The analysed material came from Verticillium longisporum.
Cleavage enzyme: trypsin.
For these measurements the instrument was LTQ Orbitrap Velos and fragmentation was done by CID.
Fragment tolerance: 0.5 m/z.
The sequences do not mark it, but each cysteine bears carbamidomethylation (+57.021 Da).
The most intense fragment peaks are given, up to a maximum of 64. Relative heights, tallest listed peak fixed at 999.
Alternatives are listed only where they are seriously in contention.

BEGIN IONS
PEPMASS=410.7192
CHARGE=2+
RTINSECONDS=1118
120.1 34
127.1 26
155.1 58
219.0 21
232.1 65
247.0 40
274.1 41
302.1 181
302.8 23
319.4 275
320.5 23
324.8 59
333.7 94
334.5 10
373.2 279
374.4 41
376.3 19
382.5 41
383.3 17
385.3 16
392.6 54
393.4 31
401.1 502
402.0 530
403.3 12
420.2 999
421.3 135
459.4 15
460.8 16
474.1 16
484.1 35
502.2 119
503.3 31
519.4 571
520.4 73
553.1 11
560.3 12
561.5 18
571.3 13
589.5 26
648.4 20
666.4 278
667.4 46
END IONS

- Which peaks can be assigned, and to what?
  - y2 +GR, 232.1
- y3 +S, 319.4
- y4 +T, 420.2
- y5 +V, 519.4
- y6 +F, 666.4
- y6 2+, 333.7
- b2 +GP, 155.1
- b3 +F, 302.1
- b4 +V, 401.1
- b5 +T, 502.2
- y6-H2O, 648.4
- b5-H2O, 484.1
- a2, 127.1
- a3, 274.1
- a4 or y7-H2O 2+, 373.2
- p-H2O 2+, 402.0
- imm. F, 120.1
- y4 13C, 421.3
- b5 13C, 503.3
- y5 13C, 520.4
- y6 13C, 667.4

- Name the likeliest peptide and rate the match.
  1) GPFVTSGR (very high)

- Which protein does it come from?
  Glycoside hydrolase family 5 domain-containing protein (BN1723_012490, A0A0G4LIH6), residues 29 to 36; it is shared, with other genes numbering 4.

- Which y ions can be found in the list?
  y2, y3, y4, y5 and y6.